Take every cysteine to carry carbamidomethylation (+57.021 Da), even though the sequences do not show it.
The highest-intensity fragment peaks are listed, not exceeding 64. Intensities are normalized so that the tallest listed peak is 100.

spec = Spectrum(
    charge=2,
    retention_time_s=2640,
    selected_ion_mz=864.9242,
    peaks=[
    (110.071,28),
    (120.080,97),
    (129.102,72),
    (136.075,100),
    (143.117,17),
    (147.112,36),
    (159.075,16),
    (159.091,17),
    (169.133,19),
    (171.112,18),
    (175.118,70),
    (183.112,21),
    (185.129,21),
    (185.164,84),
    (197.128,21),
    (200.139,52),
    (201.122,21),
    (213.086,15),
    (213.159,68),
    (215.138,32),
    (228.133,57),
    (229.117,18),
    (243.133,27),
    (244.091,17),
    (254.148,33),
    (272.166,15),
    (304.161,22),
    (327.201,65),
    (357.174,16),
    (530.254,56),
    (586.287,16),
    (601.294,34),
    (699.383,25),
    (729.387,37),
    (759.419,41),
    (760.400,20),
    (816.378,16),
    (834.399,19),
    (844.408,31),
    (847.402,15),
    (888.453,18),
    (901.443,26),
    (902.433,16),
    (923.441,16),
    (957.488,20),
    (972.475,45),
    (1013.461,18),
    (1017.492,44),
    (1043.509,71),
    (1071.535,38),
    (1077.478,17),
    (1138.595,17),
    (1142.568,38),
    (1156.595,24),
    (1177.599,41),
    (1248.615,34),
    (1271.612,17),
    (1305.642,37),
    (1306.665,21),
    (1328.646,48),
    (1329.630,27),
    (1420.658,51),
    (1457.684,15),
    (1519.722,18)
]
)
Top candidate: GTLEGDIAASDITFYR, 99%
Mods: none; Molecular formula: C76H117N19O27; Mass error: -1.6 ppm; Intensity explained: 31%; Bonds covered: 11 of 15; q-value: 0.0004; Observed mass: 1727.834 Da
Assigned peaks:
120.080 → imm. F
136.075 → imm. Y
159.075 → b2
175.118 → y1
254.148 → b3-H2O
272.166 → b3
357.174 → internal GDIA
586.287 → y4
699.383 → y5
901.443 → y7
972.475 → y8
1043.509 → y9
1138.595 → y10-H2O
1156.595 → y10
1271.612 → y11
1328.646 → y12
1457.684 → y13

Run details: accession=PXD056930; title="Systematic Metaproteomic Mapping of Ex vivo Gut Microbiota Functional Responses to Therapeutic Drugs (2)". Sample details: organism: human gut metagenome; material: feces (ex vivo cultured gut microbiota). Digestion: trypsin. The spectra come from Orbitrap Exploris 480, and fragmentation was by HCD.